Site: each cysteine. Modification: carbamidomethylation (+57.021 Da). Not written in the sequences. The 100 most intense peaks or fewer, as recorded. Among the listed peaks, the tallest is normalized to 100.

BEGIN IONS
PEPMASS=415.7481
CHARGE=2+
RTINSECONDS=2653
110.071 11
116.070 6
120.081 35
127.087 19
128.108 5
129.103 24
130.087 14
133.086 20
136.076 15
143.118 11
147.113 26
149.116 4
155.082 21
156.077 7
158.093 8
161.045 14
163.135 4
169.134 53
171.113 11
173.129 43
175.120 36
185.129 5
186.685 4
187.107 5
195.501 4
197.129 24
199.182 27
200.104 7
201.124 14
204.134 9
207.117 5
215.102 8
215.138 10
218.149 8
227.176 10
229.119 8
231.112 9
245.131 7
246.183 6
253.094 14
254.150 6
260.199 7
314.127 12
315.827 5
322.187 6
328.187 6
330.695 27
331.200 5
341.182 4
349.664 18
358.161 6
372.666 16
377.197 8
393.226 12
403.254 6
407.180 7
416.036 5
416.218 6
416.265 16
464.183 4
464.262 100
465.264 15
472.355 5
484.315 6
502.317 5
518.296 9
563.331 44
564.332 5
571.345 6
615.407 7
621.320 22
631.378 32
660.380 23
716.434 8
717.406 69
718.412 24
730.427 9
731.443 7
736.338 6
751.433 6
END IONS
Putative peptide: IGPVAAFR, high
Modified residues: none; Formula: C39H63N11O9; Error: +0.8 ppm; Backbone bonds with an ion: 7 of 7; Protein: Acyl-CoA synthetase short-chain family member 3, mitochondrial (ACSS3, Q9H6R3); Position in protein: 627-634; Precursor neutral mass: 829.482 Da; Cleavage: one end was not made by the enzyme
Peak assignments: y4+ 464.262 | y7+ 717.406 | y5+ 563.331 | y1+ 175.120 | immonium F 120.081 | y6++ 330.695 | y7+ isotope 718.412 | y6+ 660.380 | y4+ isotope 465.264 | y3+ 393.226 | b2+ 171.113 | a2+ 143.118 | y1-NH3+ 158.093 | internal GPV 254.150 | y2+ 322.187 | y5+ isotope 564.332 | y6++ isotope 331.200

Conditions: The sample was obtained from Homo sapiens. Digest: trypsin. Fragment spectra were generated by HCD and measured on Orbitrap Exploris 480.